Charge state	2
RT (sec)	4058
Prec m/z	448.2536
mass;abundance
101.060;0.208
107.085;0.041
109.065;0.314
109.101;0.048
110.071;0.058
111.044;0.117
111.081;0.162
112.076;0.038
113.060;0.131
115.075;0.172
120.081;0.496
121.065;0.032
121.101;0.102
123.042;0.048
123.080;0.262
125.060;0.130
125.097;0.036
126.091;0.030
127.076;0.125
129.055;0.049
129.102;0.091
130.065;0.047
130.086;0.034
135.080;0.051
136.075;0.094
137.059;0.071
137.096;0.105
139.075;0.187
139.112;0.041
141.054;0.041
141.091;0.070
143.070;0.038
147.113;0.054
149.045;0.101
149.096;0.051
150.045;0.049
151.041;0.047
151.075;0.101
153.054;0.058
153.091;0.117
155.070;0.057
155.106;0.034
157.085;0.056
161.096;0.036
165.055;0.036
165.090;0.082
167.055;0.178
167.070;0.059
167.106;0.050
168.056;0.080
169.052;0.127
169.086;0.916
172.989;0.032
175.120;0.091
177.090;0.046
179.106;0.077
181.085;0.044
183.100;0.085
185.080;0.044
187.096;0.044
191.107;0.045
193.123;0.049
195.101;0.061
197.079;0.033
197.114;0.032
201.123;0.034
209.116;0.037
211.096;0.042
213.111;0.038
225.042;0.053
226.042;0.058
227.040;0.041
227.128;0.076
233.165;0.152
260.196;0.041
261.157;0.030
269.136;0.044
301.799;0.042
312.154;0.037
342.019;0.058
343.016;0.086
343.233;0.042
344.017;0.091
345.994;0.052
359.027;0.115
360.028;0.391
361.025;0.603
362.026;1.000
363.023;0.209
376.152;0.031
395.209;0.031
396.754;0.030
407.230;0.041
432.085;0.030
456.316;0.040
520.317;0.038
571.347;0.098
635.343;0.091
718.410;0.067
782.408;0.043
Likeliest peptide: LFDIM(+15.99)LK, strong
Chemical formula: C42H70N8O11S
Error: +4.7 ppm
Matched intensity: 13%
Cleavages seen: 6 of 6
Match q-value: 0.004
Observed mass: 894.493 Da
Stretches of unproven order: none
Annotated peaks: y1 +K = 147.113; y2 +L = 260.196; y3 +M(+15.99) = 407.230; y4 +I = 520.317; y5 +D = 635.343; y6 +F = 782.408; b2 +LF = 261.157; y1-H2O = 129.102; y1-NH3 = 130.086; y3-CH4SO = 343.233; y4-CH4SO = 456.316; y5-CH4SO = 571.347; y6-CH4SO = 718.410; a2 = 233.165; F immonium = 120.081

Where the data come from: Sample source (organism): Arabidopsis thaliana. For digestion, trypsin was used. Spectra from Q Exactive HF-X, fragmentation method HCD.